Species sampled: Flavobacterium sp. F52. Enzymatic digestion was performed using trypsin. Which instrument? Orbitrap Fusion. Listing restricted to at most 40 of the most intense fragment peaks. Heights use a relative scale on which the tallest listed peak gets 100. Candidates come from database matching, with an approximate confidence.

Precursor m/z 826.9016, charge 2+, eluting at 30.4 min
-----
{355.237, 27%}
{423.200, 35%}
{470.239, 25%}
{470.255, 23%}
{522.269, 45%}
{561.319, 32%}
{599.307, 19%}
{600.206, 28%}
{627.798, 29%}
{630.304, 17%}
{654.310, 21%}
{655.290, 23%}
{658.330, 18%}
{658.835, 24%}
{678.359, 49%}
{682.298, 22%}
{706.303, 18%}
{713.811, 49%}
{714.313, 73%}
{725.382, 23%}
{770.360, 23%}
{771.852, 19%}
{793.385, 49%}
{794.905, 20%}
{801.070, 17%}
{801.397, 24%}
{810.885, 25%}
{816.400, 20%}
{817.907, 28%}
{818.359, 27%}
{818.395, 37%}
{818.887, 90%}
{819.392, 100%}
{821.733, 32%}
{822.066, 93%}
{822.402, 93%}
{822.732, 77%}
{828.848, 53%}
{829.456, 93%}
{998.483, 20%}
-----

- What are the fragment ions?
    423.200 y3
  522.269 y4
  678.359 y6
  793.385 y7
  713.811 y12²⁺
  770.360 y13²⁺
  355.237 b3
  470.255 b4
  599.307 b5
  817.907 precursor-H2O²⁺
  818.395 precursor-NH3²⁺
  714.313 y12²⁺ M+1

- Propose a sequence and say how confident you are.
  ILQDENFDGVVTM[Oxidation]R
Confidence in the match: 99%